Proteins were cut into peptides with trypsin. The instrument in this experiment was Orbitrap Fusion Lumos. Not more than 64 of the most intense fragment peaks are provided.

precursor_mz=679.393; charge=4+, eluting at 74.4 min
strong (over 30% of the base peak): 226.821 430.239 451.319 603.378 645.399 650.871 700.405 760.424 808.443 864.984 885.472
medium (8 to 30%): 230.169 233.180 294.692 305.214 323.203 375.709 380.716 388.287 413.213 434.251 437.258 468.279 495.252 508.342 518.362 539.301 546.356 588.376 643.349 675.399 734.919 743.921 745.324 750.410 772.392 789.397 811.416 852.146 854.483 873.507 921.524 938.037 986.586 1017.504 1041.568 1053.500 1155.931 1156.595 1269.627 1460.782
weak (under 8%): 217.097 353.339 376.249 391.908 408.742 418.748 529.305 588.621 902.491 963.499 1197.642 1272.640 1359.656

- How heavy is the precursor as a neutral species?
  Taking the proton mass 1.00728 off the m/z and then multiplying by 4 gives 2713.543 Da.

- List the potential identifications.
  1. [TMTpro]-YLDDK[TMTpro]GVSEILIN[Deamidated]GHK[TMTpro], probability 0.99

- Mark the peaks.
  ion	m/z
y_2++	294.69
intact tag	305.21
y_3++	323.20
y_4++	380.72
y_5++	437.26
y_1	451.32
b_1	468.28
y_2	588.38
y_3	645.40
b_6++	650.87
b_7++	700.41
b_8-H2O++	734.92
b_8++	743.92
y_4	760.42
b_9++	808.44
b_4	811.42
b_10++	864.98
y_5	873.51
b_11++	921.52
y_6	986.59

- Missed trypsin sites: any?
  missed=1; after K5.

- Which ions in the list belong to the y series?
  y1, y2, y3, y4, y5 and y6.

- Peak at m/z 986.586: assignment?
  It is y_6 at m/z 986.586: the last 6 residues (LINGHK), charge 1+.

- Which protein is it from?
  Pilus assembly protein (B9G79_14540, A0A1Z3NB73), residues 22 to 37.